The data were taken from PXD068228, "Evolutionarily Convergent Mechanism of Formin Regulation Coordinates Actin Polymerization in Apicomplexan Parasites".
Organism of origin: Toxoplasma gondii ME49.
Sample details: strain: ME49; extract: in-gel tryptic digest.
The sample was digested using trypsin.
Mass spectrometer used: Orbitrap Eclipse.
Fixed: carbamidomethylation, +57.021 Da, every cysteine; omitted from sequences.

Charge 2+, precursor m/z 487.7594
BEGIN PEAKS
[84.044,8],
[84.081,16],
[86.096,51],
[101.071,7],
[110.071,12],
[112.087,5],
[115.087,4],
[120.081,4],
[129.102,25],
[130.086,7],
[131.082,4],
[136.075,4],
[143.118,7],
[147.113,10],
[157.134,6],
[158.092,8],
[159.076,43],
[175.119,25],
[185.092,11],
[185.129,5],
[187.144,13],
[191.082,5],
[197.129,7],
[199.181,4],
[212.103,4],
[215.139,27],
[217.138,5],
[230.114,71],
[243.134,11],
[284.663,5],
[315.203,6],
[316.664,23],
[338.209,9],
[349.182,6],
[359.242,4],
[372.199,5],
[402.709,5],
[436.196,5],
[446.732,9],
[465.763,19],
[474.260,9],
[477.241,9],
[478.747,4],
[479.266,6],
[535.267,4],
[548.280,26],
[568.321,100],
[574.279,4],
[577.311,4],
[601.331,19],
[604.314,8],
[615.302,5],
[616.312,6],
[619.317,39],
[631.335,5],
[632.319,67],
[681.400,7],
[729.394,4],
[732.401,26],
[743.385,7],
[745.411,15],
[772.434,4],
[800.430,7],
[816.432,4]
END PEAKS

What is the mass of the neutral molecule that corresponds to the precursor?
The value is 973.504 Da, the product of (m/z − 1.00728) and 2.

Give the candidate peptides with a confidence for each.
TGALPVNM[Oxidation]R
Reliability: near certain
Also possible: n/a

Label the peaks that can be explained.
568.32: y5-CH4SO
230.11: b3
632.32: y5
86.10: immonium L/I
159.08: b2
175.12: y1
316.66: y5++
158.09: y1-NH3
681.40: y6-CH4SO
372.20: y3-CH4SO
112.09: immonium R-NH3
284.66: y5-CH4SO++
436.20: y3
535.27: y4
816.43: y7
212.10: b3-H2O
131.08: a2
Probably mixed in: ELLAAQSSR [z=2] - b2 243.13, y3 349.18, y4 477.24, y5 548.28, y6 619.32, y7 732.40